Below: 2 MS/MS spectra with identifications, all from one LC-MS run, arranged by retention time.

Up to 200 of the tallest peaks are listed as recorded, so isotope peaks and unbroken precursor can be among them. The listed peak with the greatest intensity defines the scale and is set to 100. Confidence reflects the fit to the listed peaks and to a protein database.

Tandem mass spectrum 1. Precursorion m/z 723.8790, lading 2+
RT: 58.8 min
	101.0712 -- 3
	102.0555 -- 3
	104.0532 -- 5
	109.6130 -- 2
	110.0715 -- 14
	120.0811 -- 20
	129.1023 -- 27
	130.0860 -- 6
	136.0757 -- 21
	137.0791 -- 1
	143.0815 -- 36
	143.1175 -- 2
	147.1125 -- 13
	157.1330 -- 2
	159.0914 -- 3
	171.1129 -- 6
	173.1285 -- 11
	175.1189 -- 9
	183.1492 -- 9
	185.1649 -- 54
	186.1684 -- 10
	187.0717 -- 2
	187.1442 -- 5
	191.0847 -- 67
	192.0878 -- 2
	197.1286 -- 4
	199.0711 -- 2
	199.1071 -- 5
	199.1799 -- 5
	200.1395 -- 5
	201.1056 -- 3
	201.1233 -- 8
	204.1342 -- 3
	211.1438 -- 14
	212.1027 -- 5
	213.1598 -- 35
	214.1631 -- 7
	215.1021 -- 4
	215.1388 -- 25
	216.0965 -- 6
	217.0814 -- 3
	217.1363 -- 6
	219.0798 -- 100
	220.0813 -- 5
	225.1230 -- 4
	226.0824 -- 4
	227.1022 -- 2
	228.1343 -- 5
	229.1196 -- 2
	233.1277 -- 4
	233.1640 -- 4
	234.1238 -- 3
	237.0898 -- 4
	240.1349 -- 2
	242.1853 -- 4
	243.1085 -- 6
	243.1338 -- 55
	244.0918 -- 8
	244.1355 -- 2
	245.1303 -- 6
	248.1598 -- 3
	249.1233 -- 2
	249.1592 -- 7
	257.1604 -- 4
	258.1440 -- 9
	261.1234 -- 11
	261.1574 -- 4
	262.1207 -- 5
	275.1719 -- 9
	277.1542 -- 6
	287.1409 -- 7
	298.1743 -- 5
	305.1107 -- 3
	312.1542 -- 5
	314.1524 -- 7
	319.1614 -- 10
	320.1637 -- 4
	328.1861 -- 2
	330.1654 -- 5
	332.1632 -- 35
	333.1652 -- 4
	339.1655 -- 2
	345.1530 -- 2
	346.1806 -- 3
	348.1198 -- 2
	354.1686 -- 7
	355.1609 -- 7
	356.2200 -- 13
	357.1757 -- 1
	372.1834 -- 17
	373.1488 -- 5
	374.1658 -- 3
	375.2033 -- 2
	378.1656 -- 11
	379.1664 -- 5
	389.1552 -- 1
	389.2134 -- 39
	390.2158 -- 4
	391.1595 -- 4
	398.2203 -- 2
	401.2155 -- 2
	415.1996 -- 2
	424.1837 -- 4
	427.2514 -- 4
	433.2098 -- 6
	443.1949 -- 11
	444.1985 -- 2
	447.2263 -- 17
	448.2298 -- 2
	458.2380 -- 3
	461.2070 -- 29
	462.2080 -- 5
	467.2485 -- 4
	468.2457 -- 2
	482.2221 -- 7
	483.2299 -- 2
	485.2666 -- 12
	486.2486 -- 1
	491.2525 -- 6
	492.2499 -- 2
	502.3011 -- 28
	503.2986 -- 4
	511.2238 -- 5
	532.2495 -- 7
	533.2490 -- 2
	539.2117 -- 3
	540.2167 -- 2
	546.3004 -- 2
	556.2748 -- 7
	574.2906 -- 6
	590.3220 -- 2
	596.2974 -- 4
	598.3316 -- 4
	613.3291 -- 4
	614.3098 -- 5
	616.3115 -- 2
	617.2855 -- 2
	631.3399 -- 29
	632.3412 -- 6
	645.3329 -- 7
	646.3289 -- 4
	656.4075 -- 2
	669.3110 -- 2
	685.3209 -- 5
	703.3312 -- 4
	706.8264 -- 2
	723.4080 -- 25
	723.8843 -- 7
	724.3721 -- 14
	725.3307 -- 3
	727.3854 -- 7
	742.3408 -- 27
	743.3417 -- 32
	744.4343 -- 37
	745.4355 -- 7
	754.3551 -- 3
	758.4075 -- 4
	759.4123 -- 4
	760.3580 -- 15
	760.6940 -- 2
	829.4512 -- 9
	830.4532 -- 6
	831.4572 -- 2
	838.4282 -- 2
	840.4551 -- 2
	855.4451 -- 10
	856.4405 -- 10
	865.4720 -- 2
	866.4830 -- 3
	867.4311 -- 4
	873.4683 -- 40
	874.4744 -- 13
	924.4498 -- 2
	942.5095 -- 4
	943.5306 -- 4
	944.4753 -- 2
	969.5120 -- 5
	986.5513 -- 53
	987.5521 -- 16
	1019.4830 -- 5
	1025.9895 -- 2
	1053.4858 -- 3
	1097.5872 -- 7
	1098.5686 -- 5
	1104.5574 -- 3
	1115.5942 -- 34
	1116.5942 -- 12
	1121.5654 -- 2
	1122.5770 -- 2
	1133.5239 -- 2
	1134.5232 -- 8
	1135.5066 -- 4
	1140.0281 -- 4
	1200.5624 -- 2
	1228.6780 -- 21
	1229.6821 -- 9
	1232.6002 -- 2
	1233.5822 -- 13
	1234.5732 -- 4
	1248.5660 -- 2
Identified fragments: 101.0712 imm(Q); 102.0555 imm(E); 104.0532 imm(M); 129.1023 y1-H2O; 130.0860 y1-NH3; 147.1125 y1; 191.0847 a2; 192.0878 a2 isotope; 200.1395 int. LN-CO; 215.1388 int. LE-CO; 217.1363 int. ML-CO; 219.0798 b2; 220.0813 b2 isotope; 225.1230 int. LE-H2O; 228.1343 int. LN; 243.1085 int. NQ; 243.1338 int. LE; 244.1355 int. LE isotope; 245.1303 int. ML; 257.1604 y2-H2O; 258.1440 y2-NH3; 275.1719 y2; 314.1524 b3-H2O; 332.1632 b3; 333.1652 b3 isotope; 339.1655 int. ELN-H2O; 356.2200 int. LEL; 357.1757 int. ELN; 372.1834 y3-NH3; 389.2134 y3; 390.2158 y3 isotope; 433.2098 a4; 443.1949 b4-H2O; 444.1985 b4-H2O isotope; 461.2070 b4; 462.2080 b4 isotope; 485.2666 y4-NH3; 502.3011 y4; 556.2748 b5-H2O; 574.2906 b5; 613.3291 y5-H2O; 614.3098 y5-NH3; 631.3399 y5; 632.3412 y5 isotope; 685.3209 b6-H2O; 703.3312 b6; 723.8843 prec++; 856.4405 y7-NH3; 873.4683 y7; 874.4744 y7 isotope; 986.5513 y8; 987.5521 y8 isotope; 1097.5872 y9-H2O; 1098.5686 y9-NH3; 1115.5942 y9; 1116.5942 y9 isotope; 1228.6780 y10; 1229.6821 y10 isotope
Best hit: SMLELELELNQK, probability 99%
Formula: C62H107N15O22S
Stretches of unproven order: S1-M2

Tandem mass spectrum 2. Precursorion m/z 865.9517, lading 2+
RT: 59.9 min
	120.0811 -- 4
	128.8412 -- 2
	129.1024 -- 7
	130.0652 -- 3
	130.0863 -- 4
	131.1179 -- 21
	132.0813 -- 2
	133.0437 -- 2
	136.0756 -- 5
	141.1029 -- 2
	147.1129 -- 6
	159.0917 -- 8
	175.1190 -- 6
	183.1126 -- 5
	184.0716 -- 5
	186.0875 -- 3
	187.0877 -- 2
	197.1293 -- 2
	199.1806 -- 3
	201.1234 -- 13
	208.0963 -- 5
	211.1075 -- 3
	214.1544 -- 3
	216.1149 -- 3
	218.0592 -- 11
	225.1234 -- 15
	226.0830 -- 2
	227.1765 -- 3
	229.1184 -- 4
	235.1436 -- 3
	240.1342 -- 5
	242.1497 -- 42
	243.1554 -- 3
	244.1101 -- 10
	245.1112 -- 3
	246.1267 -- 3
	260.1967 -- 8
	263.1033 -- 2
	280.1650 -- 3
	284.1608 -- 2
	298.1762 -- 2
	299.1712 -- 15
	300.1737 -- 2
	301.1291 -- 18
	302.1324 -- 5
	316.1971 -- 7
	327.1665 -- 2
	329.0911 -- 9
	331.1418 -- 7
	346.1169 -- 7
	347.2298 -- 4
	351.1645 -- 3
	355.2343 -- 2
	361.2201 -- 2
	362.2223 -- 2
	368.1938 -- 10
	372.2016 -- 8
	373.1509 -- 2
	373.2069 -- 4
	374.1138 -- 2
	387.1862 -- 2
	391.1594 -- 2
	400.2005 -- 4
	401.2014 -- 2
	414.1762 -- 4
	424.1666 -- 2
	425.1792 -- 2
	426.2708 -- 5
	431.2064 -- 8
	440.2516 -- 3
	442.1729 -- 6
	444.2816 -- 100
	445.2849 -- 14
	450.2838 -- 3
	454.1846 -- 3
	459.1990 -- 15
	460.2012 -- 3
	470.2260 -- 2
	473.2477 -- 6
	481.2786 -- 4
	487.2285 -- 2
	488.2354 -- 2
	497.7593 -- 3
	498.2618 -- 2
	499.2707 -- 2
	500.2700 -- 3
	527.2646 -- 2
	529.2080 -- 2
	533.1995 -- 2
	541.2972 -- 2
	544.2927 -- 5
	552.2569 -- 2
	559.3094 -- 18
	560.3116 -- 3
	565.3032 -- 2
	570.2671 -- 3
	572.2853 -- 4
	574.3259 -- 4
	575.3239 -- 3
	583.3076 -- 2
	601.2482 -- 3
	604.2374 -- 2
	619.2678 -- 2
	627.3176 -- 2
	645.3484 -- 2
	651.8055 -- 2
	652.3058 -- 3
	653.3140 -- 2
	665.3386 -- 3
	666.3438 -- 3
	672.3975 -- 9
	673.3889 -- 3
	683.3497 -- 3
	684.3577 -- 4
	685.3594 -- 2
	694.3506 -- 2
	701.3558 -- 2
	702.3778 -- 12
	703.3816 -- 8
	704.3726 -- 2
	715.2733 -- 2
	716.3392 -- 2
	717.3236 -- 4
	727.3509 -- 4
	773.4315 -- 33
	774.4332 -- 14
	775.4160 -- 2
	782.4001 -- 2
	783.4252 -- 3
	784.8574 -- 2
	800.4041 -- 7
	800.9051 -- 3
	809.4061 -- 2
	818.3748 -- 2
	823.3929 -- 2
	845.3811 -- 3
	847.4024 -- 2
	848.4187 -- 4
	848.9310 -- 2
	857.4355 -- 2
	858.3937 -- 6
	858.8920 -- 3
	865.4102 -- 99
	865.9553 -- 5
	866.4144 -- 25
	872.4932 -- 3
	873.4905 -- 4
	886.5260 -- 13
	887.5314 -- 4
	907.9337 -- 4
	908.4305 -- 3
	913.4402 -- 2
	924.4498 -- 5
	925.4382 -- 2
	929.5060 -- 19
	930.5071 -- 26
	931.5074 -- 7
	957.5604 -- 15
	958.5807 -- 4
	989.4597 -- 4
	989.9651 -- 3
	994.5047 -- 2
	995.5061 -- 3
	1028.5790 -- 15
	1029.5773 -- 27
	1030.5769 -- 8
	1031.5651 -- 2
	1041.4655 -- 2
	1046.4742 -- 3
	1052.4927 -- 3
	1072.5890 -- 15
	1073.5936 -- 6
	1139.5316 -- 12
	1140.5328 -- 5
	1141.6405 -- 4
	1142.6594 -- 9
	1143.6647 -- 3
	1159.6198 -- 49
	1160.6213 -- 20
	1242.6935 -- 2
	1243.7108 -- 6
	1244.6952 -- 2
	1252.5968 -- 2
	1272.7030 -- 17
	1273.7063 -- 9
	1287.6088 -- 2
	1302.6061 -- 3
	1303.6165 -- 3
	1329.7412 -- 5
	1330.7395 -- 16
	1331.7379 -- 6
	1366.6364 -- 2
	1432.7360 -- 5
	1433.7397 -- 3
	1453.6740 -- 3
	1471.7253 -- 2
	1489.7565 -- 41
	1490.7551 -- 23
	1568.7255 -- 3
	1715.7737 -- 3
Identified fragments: 129.1024 y1-H2O; 130.0863 y1-NH3; 133.0437 imm(C(cam)); 147.1129 y1; 183.1126 int. IS-H2O; 186.0875 int. QG; 201.1234 int. IS; 214.1544 a2; 218.0592 int. GC[+57.0215]; 225.1234 b2-NH3; 229.1184 int. LD; 242.1497 b2; 243.1554 b2 isotope; 260.1967 y2; 280.1650 int. PSL-H2O; 298.1762 int. PSL; 299.1712 b3; 300.1737 b3 isotope; 331.1418 int. GC[+57.0215]I; 346.1169 int. QGC[+57.0215]; 347.2298 y3; 387.1862 int. ISDA; 401.2014 int. DALT; 426.2708 y4-H2O; 431.2064 a4; 442.1729 b4-NH3; 444.2816 y4; 445.2849 y4 isotope; 459.1990 b4; 460.2012 b4 isotope; 541.2972 y5-H2O; 544.2927 a5; 559.3094 y5; 560.3116 y5 isotope; 572.2853 b5; 672.3975 y6; 800.4041 y15-H2O++; 800.9051 y15-H2O++ isotope; 809.4061 y15++; 845.3811 b8; 857.4355 prec-NH3++; 865.9553 prec++; 886.5260 y8; 887.5314 y8 isotope; 957.5604 y9; 1072.5890 y10; 1073.5936 y10 isotope; 1159.6198 y11; 1160.6213 y11 isotope; 1272.7030 y12; 1273.7063 y12 isotope; 1432.7360 y13; 1433.7397 y13 isotope; 1489.7565 y14; 1490.7551 y14 isotope
Best hit: LQGC[+57.0215]ISDALTLDPSLK, probability 99%
Formula: C74H127N19O26S
Stretches of unproven order: L9-T10

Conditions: In terms of species, the sample is from Psylliodes chrysocephalus. Sample details: material: whole body, adult females (pool of 4). Proteins were proteolysed with trypsin. The peptide ions were fragmented by HCD; the mass spectrometer was Q Exactive.